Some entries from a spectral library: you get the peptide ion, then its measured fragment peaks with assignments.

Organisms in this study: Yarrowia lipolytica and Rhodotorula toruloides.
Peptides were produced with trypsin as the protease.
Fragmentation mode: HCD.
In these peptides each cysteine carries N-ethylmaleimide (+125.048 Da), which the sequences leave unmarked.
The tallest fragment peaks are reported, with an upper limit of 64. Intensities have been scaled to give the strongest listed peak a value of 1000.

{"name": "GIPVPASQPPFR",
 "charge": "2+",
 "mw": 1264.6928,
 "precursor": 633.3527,
 "data": [[1095.592, 99, "y10+"], [998.540, 27, "y9+"], [977.471, 19], [899.472, 1000, "y8+"], [864.393, 20], [802.421, 37, "y7+"], [735.350, 14], [731.383, 56, "y6+"], [644.353, 16, "y5+"], [615.312, 37], [605.327, 23], [597.303, 18], [587.318, 17], [562.284, 11], [548.300, 176, "y10++"], [544.278, 15], [520.237, 14], [516.292, 71, "y4+"], [502.231, 15], [499.777, 14, "y9++"], [490.280, 12], [452.249, 11, "internal-PVPAS"], [450.314, 14], [450.239, 806, "y8++"], [449.201, 15], [441.235, 30, "y8-H2O++"], [435.221, 13], [434.240, 11], [431.191, 13], [384.187, 18, "internal-PASQ"], [367.233, 43, "b4+"], [362.171, 10], [344.158, 11], [339.238, 38, "a4+"], [288.134, 19], [268.164, 98, "b3+"], [260.138, 12], [197.127, 178, "internal-PV"], [181.096, 12], [178.313, 10], [171.112, 25, "b2+"], [169.150, 11], [169.132, 240, "internal-PV-CO"], [169.096, 20, "internal-PA"], [143.117, 59, "a2+"], [136.075, 15]]}
Assignment confidence: firm, 99%

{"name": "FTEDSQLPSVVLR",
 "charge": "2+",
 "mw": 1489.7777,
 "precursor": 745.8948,
 "data": [[1242.670, 225, "y11+"], [1224.654, 37, "y11-H2O+"], [1113.623, 193, "y10+"], [1061.511, 32], [998.598, 195, "y9+"], [911.566, 145, "y8+"], [894.564, 27], [821.363, 60, "b7+"], [803.358, 55, "b7-H2O+"], [783.508, 296, "y7+"], [736.900, 46], [708.282, 39, "b6+"], [690.272, 38, "b6-H2O+"], [674.299, 29], [670.424, 1000, "y6+"], [597.250, 35], [580.220, 32, "b5+"], [573.372, 49, "y5+"], [562.209, 35, "b5-H2O+"], [493.192, 62, "b4+"], [442.159, 31], [387.270, 67, "y3+"], [378.166, 22, "b3+"], [360.155, 55, "b3-H2O+"], [346.125, 31, "internal-TED"], [333.363, 21], [313.114, 23], [291.087, 23], [288.201, 34, "y2+"], [249.122, 89, "b2+"], [237.120, 22], [231.111, 102, "b2-H2O+"], [221.127, 117, "a2+"], [178.329, 100], [178.309, 82], [176.106, 59], [175.118, 43, "y1+"], [136.075, 16], [135.004, 16], [120.080, 79, "imm F"], [115.869, 20], [111.395, 15]]}
Assignment confidence: firm, 99%

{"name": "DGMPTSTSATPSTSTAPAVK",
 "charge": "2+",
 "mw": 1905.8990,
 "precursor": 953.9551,
 "data": [[1603.817, 99, "y17+"], [1506.764, 70, "y16+"], [1405.713, 174, "y15+"], [1369.693, 28], [1318.684, 213, "y14+"], [1217.635, 379, "y13+"], [1199.619, 38, "y13-H2O+"], [1190.554, 21], [1130.603, 248, "y12+"], [1059.567, 402, "y11+"], [958.519, 1000, "y10+"], [949.394, 81, "b10+"], [944.951, 22, "parent-H2O++"], [940.514, 21, "y10-H2O+"], [931.385, 59, "b10-H2O+"], [913.383, 39], [873.398, 23], [867.929, 28, "y18++"], [861.465, 33, "y9+"], [848.349, 35, "b9+"], [830.338, 36, "b9-H2O+"], [802.411, 698, "y17++"], [793.407, 210, "y17-H2O++"], [784.401, 101], [777.311, 24, "b8+"], [775.397, 26], [774.439, 32, "y8+"], [690.274, 35, "b7+"], [673.388, 49, "y7+"], [672.267, 36, "b7-H2O+"], [654.254, 34], [646.303, 93], [628.293, 109], [614.278, 35], [610.283, 57], [592.274, 24], [589.233, 26, "b6+"], [586.355, 30, "y6+"], [571.219, 30, "b6-H2O+"], [545.253, 50, "internal-PTSTSA"], [527.245, 74], [513.231, 26], [509.233, 30], [502.199, 37, "b5+"], [491.229, 23], [485.308, 60, "y5+"], [474.217, 24, "internal-PTSTS"], [456.208, 47], [438.197, 24], [414.270, 357, "y4+"], [387.184, 31, "internal-PTST"], [369.176, 77], [351.166, 46], [304.095, 53, "b3+"], [286.138, 48, "internal-PTS"], [268.164, 27, "internal-PAV"], [268.128, 64, "internal-PTS-H2O"], [250.118, 28], [246.181, 31, "y2+"], [199.107, 87, "internal-PT"], [181.096, 43, "internal-PT-H2O"], [178.321, 36], [171.112, 47, "internal-AV"], [147.112, 26, "y1+"]]}
Assignment confidence: firm, 99%